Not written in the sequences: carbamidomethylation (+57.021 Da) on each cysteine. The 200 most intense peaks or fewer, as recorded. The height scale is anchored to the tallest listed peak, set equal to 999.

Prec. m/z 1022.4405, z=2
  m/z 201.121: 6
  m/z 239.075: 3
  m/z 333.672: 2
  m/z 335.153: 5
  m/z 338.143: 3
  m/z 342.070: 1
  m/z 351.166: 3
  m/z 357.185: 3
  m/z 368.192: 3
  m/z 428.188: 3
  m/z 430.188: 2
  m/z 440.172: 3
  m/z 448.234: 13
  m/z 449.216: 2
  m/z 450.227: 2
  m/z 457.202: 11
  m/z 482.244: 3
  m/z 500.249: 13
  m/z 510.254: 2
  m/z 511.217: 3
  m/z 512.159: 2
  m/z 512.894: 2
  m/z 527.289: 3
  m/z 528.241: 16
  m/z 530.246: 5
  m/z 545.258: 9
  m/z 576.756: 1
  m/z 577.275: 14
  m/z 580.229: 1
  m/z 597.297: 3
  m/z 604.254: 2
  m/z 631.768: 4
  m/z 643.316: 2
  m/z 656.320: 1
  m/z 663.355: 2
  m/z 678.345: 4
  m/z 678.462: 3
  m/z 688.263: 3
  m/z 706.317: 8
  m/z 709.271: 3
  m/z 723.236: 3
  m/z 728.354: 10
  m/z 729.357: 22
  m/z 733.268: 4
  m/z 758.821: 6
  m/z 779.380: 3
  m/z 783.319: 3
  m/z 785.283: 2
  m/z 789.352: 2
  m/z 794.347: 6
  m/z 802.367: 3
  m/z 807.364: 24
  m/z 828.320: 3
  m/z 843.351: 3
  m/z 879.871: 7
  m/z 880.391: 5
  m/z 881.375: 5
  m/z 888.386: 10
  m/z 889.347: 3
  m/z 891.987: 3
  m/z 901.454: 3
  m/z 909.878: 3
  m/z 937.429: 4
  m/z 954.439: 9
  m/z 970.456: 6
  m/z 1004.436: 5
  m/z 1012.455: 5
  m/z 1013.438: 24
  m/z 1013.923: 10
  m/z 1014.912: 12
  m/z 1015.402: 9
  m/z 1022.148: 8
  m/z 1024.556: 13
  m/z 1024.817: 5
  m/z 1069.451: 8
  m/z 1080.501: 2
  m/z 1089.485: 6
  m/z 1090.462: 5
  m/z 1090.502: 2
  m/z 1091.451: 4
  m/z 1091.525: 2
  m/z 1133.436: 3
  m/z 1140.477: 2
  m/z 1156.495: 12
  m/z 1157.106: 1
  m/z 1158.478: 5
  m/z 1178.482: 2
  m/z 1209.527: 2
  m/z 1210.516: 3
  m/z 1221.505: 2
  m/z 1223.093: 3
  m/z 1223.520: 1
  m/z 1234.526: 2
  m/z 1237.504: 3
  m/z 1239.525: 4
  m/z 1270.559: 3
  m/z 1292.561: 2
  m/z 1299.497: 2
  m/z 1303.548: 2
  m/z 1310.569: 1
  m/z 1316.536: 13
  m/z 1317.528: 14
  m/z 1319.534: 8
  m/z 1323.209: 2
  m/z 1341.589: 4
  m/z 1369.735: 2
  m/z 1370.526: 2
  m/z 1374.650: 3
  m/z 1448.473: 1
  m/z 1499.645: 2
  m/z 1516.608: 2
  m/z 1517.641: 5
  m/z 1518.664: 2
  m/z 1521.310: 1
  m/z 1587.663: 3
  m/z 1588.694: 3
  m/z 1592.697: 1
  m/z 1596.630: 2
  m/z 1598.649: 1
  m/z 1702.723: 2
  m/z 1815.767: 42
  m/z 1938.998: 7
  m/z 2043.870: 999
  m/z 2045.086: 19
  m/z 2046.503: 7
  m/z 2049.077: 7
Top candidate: DLGGNAK[Lactyl]CSDFTEEICR 0.40 / something unlisted 0.60
Neutral mass: 2042.866 Da
Matched peaks:
* 201.12 = a2
* 335.15 = y2
* 440.17 = b5-NH3
* 448.23 = y3
* 457.20 = b5
* 500.25 = a6
* 511.22 = b6-NH3
* 528.24 = b6
* 577.28 = y4
* 706.32 = y5
* 728.35 = b7
* 758.82 = y11(2+)
* 789.35 = y6-H2O
* 794.35 = y12(2+)
* 807.36 = y6
* 879.87 = y14(2+)
* 888.39 = b8
* 954.44 = y7
* 1013.44 = parent-H2O(2+)
* 1013.92 = parent-NH3(2+)
* 1069.45 = y8
* 1156.50 = y9
* 1209.53 = a11
* 1237.50 = b11
* 1299.50 = y10-NH3
* 1316.54 = y10
* 1317.53 = y10 iso1
* 1587.66 = y12
* 1815.77 = y15
* 2043.87 = parent

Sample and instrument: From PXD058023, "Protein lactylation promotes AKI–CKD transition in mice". Biological source: Mus musculus. Proteins were cut into peptides with trypsin. Data acquired on timsTOF Pro. Processing: isotope clusters collapsed and converted to charge 1; other peaks left as measured.